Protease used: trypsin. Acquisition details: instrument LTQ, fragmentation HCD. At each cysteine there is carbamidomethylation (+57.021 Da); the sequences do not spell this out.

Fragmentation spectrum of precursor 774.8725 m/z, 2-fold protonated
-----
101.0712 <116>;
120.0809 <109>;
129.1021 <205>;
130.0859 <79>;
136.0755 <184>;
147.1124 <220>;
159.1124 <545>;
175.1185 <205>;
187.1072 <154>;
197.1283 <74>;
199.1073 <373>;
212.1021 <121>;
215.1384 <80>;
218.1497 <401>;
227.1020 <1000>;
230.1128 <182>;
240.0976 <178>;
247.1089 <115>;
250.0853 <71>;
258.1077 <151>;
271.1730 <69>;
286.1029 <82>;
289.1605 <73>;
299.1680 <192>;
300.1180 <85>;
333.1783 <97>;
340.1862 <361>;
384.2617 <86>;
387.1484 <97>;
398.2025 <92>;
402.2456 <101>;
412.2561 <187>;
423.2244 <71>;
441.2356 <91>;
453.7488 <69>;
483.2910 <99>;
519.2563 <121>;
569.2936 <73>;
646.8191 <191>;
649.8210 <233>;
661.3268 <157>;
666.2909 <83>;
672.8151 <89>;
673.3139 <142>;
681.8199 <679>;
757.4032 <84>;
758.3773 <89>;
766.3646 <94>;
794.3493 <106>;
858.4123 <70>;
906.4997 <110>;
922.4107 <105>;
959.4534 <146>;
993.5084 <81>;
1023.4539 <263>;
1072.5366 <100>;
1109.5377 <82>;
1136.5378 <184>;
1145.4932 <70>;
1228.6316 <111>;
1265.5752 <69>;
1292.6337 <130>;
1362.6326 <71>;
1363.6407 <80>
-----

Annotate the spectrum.
m/z 147.1124: y1 +K
m/z 218.1497: y2 +A
m/z 333.1783: y3 +D
m/z 519.2563: y4 +W
m/z 666.2909: y5 +M[Oxidation]
m/z 794.3493: y6 +Q
m/z 922.4107: y7 +Q
m/z 1023.4539: y8 +T
m/z 1136.5378: y9 +L
m/z 1265.5752: y10 +E
m/z 1362.6326: y11 +P
m/z 681.8199: y11 2+
m/z 187.1072: b2 +SV
m/z 129.1021: y1-H2O
m/z 130.0859: y1-NH3
m/z 858.4123: y7-CH4SO
m/z 959.4534: y8-CH4SO
m/z 1072.5366: y9-CH4SO
m/z 649.8210: y11-CH4SO 2+
m/z 672.8151: y11-H2O 2+
m/z 159.1124: a2
m/z 340.1862: int(PEL)
m/z 441.2356: int(PELT)
m/z 569.2936: int(PELTQ)
m/z 101.0712: Q immonium
m/z 673.3139: y11-H2O 2+ isotope
m/z 1363.6407: y11 isotope

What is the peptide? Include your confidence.
  SVPELTQQM[Oxidation]WDAK 99%

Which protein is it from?
Tubulin beta-4 chain (TUBB4, P24636), residues 285 to 297; number of other genes with the same peptide: 3.